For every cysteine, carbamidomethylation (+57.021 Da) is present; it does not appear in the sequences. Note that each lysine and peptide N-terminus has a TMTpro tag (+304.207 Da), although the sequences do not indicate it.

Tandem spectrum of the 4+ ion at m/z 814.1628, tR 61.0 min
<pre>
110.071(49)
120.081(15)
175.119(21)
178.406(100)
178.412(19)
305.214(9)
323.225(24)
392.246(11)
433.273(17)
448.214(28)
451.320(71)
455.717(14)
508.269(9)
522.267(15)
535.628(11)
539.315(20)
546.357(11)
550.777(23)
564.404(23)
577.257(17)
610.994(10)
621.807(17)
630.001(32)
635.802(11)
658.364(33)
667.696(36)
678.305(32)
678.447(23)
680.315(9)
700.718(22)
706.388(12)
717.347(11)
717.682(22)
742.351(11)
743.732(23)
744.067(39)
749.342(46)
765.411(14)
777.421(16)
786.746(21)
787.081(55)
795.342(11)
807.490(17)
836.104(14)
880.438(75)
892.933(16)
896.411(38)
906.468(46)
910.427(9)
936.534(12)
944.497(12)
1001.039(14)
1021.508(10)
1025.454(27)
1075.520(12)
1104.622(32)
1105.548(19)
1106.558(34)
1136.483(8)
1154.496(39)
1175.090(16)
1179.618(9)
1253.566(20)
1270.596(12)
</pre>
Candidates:
  SFPEDPQHLGEWGHLDPAEENLK (99%)
Modified residues: only the fixed ones | Formula: C134[13C]14H219N33[15N]4O45 | Monoisotopic mass: 3252.6337 Da | Precursor mass error: -3.6 ppm | Share of listed intensity explained: 33% | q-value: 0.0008 | Source protein: Zinc finger and SCAN domain-containing protein 18 (ZSCAN18, Q8TBC5) | Position in protein: 218-240 | Order not fixed by the main ion series: P3-E4, P6-Q7, L9-G13, H14-D16, P17-A18
Ions assigned:
ion	m/z
H immonium	110.071
F immonium	120.081
intact tag	305.214
b1	392.246
y1	451.320
b2	539.315
y2	564.404
b8(2+)	621.807
y9-17(2+)	658.364
y3	678.447
b16(3+)	717.347
b16(3+)+i	717.682
b4	765.411
y4	807.490
b5	880.438
b13(2+)	892.933
y5	936.534
b16(2+)	1075.520
y7	1104.622
b7	1105.548

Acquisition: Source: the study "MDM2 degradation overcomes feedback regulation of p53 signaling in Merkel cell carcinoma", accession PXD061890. The biological source of the sample is Homo sapiens. Cells lysed in 8 M urea/EPPS, reduced (TCEP), alkylated (iodoacetamide), methanol-chloroform precipitated, trypsin digested, TMT labelled and fractionated; analysed on Orbitrap Fusion Lumos. Cleaved with trypsin. MS2 spectra: HCD, acquired on Orbitrap Fusion Lumos.